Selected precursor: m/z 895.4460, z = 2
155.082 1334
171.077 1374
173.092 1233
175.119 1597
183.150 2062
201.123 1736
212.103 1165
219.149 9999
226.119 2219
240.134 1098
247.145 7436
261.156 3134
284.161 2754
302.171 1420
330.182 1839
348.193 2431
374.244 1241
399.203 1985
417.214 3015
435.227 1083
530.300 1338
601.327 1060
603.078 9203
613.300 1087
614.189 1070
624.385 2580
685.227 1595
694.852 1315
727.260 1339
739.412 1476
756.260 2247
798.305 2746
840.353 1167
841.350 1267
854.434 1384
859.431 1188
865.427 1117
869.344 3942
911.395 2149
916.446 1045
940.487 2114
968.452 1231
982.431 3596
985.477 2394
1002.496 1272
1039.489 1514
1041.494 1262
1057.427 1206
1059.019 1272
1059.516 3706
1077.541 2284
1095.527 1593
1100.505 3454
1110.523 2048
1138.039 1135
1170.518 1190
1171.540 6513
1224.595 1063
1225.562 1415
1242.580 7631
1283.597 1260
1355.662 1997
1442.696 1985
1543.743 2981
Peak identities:
  261.16 y_2
  374.24 y_3
  624.39 y_5
  739.41 y_6
  854.43 y_7
  985.48 y_8
  1100.51 y_9
  1171.54 y_10
  1242.58 y_11
  1355.66 y_12
  1442.70 y_13
  1543.74 y_14
  247.15 b_2
  348.19 b_3
  435.23 b_4
  968.45 y_8-17
  1225.56 y_11-17
  330.18 b_3-18
  417.21 b_4-18
  530.30 b_5-18
  219.15 a_2
  201.12 int(VT)
  284.16 int(TSL-18)
  302.17 int(TSL)
Candidates: {"FVTSLAADMDDHILKN": "99%"}
Modified residues: none | Calculated mass: 1788.8716 Da | Precursor error: +3.2 ppm | Explained intensity: 49% | Backbone bonds with an ion: 12 of 15 | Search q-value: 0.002 | Observed mass: 1788.877 Da | Residues whose order the peaks leave open: F1-V2, H12-I13, K15-N16

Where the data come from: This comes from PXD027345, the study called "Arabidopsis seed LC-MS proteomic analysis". The origin of the sample is Arabidopsis thaliana. Conditions of this sample: strain: Columbia-0; material: germinating seeds; genotype: wild type; extract: total protein, chloroform/methanol precipitation, tryptic digest. Protease for the digest: trypsin. Instrument: Q Exactive HF (fragmentation by HCD).